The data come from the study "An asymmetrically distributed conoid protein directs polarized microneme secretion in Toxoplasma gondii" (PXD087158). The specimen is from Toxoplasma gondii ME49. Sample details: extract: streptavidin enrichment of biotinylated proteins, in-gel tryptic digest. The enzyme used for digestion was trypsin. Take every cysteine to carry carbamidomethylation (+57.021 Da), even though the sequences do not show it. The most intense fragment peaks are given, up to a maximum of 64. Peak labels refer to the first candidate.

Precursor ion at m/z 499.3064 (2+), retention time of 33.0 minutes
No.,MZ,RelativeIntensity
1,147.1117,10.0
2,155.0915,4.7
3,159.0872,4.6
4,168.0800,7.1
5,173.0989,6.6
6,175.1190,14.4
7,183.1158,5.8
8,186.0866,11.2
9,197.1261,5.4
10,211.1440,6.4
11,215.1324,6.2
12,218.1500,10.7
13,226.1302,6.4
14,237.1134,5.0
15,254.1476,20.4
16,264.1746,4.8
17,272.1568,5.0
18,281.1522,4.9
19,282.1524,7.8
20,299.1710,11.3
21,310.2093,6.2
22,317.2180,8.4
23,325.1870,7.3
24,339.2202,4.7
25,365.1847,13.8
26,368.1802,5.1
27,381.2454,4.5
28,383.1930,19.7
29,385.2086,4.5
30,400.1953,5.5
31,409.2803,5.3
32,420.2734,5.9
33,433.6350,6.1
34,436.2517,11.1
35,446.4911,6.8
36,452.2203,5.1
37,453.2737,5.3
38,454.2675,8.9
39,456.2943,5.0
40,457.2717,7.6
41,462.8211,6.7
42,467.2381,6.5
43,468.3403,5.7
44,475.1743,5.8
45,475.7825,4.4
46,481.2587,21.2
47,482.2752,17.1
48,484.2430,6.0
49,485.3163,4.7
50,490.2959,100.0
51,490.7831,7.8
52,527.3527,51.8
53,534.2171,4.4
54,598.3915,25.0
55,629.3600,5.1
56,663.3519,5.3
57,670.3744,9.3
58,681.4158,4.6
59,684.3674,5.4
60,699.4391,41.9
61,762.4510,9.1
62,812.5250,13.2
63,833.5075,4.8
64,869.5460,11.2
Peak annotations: [(147.1117, "y1"), (218.1500, "y2"), (317.2180, "y3"), (527.3527, "y5"), (598.3915, "y6"), (699.4391, "y7"), (812.5250, "y8"), (869.5460, "y9"), (186.0866, "b2"), (299.1710, "b3"), (383.1930, "b4-NH3"), (762.4510, "b8-H2O"), (490.2959, "parent-H2O++"), (211.1440, "int(PL)"), (310.2093, "int(PLV)")]
Peptide: QGITAPLVAK [0.99]
Error: +1.5 ppm | Bond coverage: 8 of 9 | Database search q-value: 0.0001 | Protein: G-patch domain-containing protein (TGME49_214820, A0A125YSV9) | Residues: 320-329 | Taxon: Toxoplasma gondii | Order taken from the database: P6-L7